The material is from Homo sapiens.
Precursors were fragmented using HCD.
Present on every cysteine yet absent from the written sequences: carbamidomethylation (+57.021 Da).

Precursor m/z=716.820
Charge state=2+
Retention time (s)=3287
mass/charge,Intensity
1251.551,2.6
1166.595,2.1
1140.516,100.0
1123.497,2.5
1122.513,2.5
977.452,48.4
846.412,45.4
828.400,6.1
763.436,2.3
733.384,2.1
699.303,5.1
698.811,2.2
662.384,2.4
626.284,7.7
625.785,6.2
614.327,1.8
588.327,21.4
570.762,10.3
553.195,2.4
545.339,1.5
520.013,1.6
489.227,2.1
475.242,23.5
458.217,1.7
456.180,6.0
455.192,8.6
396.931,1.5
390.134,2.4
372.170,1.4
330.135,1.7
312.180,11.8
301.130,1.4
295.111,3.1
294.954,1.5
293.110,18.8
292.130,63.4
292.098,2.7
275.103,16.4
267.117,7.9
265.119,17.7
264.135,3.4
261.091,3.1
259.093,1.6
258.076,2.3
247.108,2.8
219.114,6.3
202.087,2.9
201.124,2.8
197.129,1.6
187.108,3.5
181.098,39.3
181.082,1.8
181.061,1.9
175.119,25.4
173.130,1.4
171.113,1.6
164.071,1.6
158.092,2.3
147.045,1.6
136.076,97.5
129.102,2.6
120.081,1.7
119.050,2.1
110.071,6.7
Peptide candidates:
- YQYMEEIYHR as its M+1 isotope	good
Modified residues: none
Chemical formula: C65H90N16O19S
Backbone bonds with an ion: 7 of 9
From protein: Squalene synthase (FDFT1, P37268)
Protein's organism: Homo sapiens
Interpreted peaks: 1140.52 y8; 136.08 imm(Y); 292.13 b2; 977.45 y7; 846.41 y6; 175.12 y1; 475.24 y3; 588.33 y4; 275.10 b2-NH3; 312.18 y2; 570.76 y8(2+); 455.19 b3; 267.12 int(YM-CO); 626.28 y9-H2O(2+) isotope; 110.07 imm(H); 625.79 y9-H2O(2+); 828.40 y6-H2O; 264.14 a2; 261.09 int(ME); 295.11 int(YM); 1251.55 y9-NH3; 1123.50 y8-NH3; 1122.51 y8-H2O; 390.13 int(MEE); 553.20 int(YMEE); 158.09 y1-NH3; 489.23 y7(2+); 458.22 y3-NH3; 259.09 int(EE); 301.13 int(YH)